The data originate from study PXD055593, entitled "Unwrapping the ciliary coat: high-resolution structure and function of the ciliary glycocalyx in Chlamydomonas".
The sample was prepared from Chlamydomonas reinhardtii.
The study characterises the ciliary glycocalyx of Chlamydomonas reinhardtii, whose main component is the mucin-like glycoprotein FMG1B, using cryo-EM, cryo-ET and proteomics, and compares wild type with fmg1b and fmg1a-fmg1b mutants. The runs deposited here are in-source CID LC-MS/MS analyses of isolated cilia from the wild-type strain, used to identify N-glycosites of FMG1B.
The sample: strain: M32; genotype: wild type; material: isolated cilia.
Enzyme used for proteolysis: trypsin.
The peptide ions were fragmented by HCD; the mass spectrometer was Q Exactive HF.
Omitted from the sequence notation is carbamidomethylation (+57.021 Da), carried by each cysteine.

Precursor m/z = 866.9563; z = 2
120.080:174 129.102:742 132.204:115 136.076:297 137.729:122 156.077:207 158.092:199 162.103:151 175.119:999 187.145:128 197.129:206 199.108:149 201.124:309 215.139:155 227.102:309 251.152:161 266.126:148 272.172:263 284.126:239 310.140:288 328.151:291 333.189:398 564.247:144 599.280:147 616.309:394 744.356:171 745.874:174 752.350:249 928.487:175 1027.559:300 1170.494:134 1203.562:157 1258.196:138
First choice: PETLHQVLAQPADASR - near certain, 99%
Calculated monoisotopic mass: 1731.8904 Da
Mass error: +4.4 ppm
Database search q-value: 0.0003
From protein: Cilia- and flagella-associated protein 46 (CFAP46, A8ICS9)
Location: 4-19
Protein's organism: Chlamydomonas reinhardtii
Precursor neutral mass: 1731.898 Da
Order taken from the database: P1-E2, L4-Q6, L8-A9, P11-D13, A14-S15
Explained peaks: 175.119 [y(1)]; 333.189 [y(3)]; 616.309 [y(6)]; 744.356 [y(7)]; 928.487 [y(9)]; 1027.559 [y(10)]; 227.102 [b(2)]; 328.151 [b(3)]; 158.092 [y(1)-NH3]; 599.280 [y(6)-NH3]; 310.140 [b(3)-H2O]; 199.108 [a(2)]; 187.145 [internal-TL-CO]; 197.129 [internal-TL-H2O]; 215.139 [internal-TL]; 251.152 [internal-LH]; 266.126 [internal-HQ]; 284.126 [internal-PAD]